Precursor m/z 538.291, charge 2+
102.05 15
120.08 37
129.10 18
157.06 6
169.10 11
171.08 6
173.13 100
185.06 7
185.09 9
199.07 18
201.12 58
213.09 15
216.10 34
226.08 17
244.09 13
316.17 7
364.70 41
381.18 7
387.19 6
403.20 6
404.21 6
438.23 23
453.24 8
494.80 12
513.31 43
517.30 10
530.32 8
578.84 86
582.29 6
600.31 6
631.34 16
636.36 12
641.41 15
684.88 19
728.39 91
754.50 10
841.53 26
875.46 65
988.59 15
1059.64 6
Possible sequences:
1. TVFPNLQEK	99%
Modified residues: none
Calculated monoisotopic mass: 1074.5710 Da
Intensity explained: 55%
From protein: Large ribosomal subunit protein bL28 (rpmB, B2URC9)
Taxon: Akkermansia muciniphila
Observed mass: 1074.567 Da
Stretches of unproven order: T1-V2, Q7-K9
Peaks accounted for:
102.05  Imm-E
120.08  Imm-F
129.10  y1-H2O
173.13  a2
201.12  b2
364.70  y6^2+
387.19  y3-NH3
404.21  y3
438.23  y7^2+
453.24  internal-PNLQ
517.30  y4
582.29  internal-PNLQE
631.34  y5
728.39  y6
875.46  y7

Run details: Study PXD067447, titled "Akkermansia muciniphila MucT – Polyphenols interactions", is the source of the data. Sampled organism(s): Akkermansia muciniphila ATCC BAA-835. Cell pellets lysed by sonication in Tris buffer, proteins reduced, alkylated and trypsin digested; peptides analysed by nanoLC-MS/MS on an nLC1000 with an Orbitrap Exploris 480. Digest: trypsin. The instrument in this experiment was Orbitrap Exploris 480; ions were fragmented by HCD.